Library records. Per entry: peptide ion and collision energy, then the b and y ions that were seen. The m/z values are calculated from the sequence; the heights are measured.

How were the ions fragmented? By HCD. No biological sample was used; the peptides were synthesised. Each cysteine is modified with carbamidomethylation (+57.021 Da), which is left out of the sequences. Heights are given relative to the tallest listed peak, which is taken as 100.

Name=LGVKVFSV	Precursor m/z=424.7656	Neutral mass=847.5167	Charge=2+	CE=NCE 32
      m/e intensity assignment
=============================
  118.086        96        y1
  171.113        48        b2
  205.118       100        y2
  270.181        12        b3
  352.187        12        y3
  398.276        15        b4
  451.255         7        y4
  497.345        39        b5
  579.350        58        y5
  644.413        40        b6
  678.419        32        y6
  731.445        47        b7
  735.440        95        y7
END

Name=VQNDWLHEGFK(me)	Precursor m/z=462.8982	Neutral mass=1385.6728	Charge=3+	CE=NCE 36
      m/e intensity assignment
=============================
  161.128        21        y1
  183.113         1      y3++
  228.134        12        b2
  308.197         8        y2
  316.164        26      y5++
  365.218        58        y3
  372.706        11      y6++
  465.745         4      y7++
  494.261        51        y4
  523.259         4      y8++
  580.280         2      y9++
  631.320       100        y5
  744.404        51        y6
  930.483        16        y7
 1045.510         8        y8
 1159.553         2        y9
END

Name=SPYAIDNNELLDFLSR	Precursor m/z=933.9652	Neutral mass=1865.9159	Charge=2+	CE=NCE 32
      m/e intensity assignment
=============================
  175.119        10        y1
  185.092        37        b2
  262.151        17        y2
  348.155        70        b3
  375.235        14        y3
  419.193       100        b4
  522.303        66        y4
  532.277        16        b5
  637.330        32        y5
  647.304         9        b6
  750.414        26        y6
  760.391         1     y13++
  761.346         2        b7
  863.499        27        y7
  890.449         4     y15++
  992.541        16        y8
 1004.432         2        b9
 1106.584        18        y9
 1117.516         1       b10
 1220.627        36       y10
 1335.654        86       y11
 1345.627         2       b12
 1448.738        44       y12
 1519.775        29       y13
 1682.838        11       y14
END

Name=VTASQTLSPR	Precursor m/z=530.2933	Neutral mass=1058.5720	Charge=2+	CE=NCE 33
      m/e intensity assignment
=============================
  175.119         5        y1
  201.123        27        b2
  272.172        14        y2
  359.204        26        y3
  430.235         1      y8++
  472.288        20        y4
  480.759         2      y9++
  573.336        47        y5
  588.299         2        b6
  701.394        26        y6
  788.426        64        y7
  859.463       100        y8
  960.511        26        y9
END

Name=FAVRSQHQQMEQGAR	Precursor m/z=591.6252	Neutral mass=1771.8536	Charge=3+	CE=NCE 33
      m/e intensity assignment
=============================
  175.119        23        y1
  219.113        18        b2
  303.178        19        y3
  413.720        44      b7++
  431.236        43        y4
  474.282         9        b4
  477.749        86      b8++
  541.778        54      b9++
  542.751        17      y9++
  560.279        60        y5
  671.820        16     b11++
  689.373        66        b6
  691.319        99        y6
  728.347        16     y12++
  735.849         6     b12++
  764.360         7     b13++
  777.881        32     y13++
  799.878         6     b14++
  813.400        43     y14++
  819.378       100        y7
  826.432        92        b7
  947.436        39        y8
  954.490        18        b8
END

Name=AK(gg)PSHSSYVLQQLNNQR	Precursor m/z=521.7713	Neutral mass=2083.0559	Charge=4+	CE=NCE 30
      m/e intensity assignment
=============================
  175.119         8        y1
  303.178         6        y2
  314.182        13        b2
  322.677         3      y5++
  405.199         4      b7++
  417.220        19        y3
  486.730        33      b8++
  531.263       100        y4
  536.265        88      b9++
  592.807        35     b10++
  635.326         3        b5
  644.347        55        y5
  656.836        14     b11++
  720.865         4     b12++
  772.406        30        y6
  809.390         3        b7
  900.465         3        y7
  972.453        13        b8
 1071.522        23        b9
 1184.606         8       b10
END

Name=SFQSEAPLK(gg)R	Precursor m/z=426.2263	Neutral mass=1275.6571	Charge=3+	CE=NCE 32
      m/e intensity assignment
=============================
  175.119        14        y1
  235.108        12        b2
  314.200        45      y4++
  349.719         5      y5++
  363.166         6        b3
  417.257        28        y2
  450.198         4        b4
  530.341        30        y3
  579.241         1        b5
  627.394       100        y4
  650.278         1        b6
  698.431        24        y5
  827.473        10        y6
  914.505         9        y7
END

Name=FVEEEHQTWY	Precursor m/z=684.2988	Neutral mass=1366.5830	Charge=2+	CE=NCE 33
      m/e intensity assignment
=============================
  182.081        80        y1
  247.144       100        b2
  368.160        34        y2
  376.187        16        b3
  450.198         5      b7++
  500.722         5      b8++
  505.229         9        b4
  597.267        11        y4
  634.272         9        b5
  734.326        29        y5
  771.331        44        b6
  863.368        11        y6
  899.389        64        b7
  992.411        15        y7
 1000.437        83        b8
 1121.453        62        y8
 1186.516         6        b9
 1220.522        14        y9
END